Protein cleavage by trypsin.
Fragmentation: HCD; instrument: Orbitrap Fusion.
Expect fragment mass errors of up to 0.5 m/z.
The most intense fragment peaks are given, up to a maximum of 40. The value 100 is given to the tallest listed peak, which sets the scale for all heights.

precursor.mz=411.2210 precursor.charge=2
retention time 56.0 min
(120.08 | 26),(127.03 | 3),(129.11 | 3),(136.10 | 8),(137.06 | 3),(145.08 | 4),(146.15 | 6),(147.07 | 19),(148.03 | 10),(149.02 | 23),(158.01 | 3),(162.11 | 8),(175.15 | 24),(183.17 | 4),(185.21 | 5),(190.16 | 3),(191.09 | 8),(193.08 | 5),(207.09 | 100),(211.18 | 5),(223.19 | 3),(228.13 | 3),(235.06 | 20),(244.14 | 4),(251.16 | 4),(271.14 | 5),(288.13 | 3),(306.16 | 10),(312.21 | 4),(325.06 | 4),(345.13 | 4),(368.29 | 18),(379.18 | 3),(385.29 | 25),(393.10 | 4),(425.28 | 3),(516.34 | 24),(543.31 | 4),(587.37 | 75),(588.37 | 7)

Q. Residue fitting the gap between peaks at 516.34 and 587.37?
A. Between the peaks lies a gap of 71.03, matching alanine (A), for which the residue mass is 71.04.

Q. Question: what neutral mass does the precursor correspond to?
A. Result 820.427 Da; calc: (m/z − 1.00728) × 2.

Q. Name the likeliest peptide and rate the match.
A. SFAMPLR
ID confidence: very strong, 99%

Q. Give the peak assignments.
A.
a2	207.09
y5	587.37
immonium F	120.08
y3	385.29
y1	175.15
y4	516.34
b2	235.06
y3-NH3	368.29
b3	306.16
y5 isotope	588.37
y2-NH3	271.14

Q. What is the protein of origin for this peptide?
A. DUF4230 domain-containing protein (SB4_02315, A0A147J2T0, Sphingomonas sanguinis), residues 207 to 213; number of other genes with the same peptide: 6.